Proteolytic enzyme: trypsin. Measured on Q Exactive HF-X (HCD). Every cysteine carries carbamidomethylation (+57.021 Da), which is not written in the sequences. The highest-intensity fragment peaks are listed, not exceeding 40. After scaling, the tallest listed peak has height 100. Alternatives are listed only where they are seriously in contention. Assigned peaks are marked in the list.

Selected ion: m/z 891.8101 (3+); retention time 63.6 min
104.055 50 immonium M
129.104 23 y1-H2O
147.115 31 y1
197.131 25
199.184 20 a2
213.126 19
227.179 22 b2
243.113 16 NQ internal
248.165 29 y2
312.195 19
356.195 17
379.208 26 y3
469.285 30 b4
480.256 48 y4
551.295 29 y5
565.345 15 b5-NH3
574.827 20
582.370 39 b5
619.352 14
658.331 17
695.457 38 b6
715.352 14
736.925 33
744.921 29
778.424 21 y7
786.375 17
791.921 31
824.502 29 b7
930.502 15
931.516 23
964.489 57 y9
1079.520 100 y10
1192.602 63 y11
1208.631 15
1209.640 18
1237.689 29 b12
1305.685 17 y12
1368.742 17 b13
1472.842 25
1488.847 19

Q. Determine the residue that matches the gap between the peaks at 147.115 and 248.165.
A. It works out to 101.050, which fits threonine (T) (residue mass 101.048).

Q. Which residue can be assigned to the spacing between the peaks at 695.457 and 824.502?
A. The residue mass of glutamate (E) is 129.043, which matches the gap of 129.045.

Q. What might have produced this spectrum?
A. LLNQLIEPTSGAMLLDGENLATMTK
Probability: 99%

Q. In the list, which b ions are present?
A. b2, b4, b5, b6, b7, b12 and b13.

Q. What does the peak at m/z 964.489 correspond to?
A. The signal at m/z 964.489 is annotated y9: the last 9 residues (GENLATMTK), charge 1+.

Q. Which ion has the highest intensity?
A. Assignment for m/z 1079.520: y10, i.e. the last 10 residues (DGENLATMTK), charge 1+.

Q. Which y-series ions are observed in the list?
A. y1, y2, y3, y4, y5, y7, y9, y10, y11 and y12.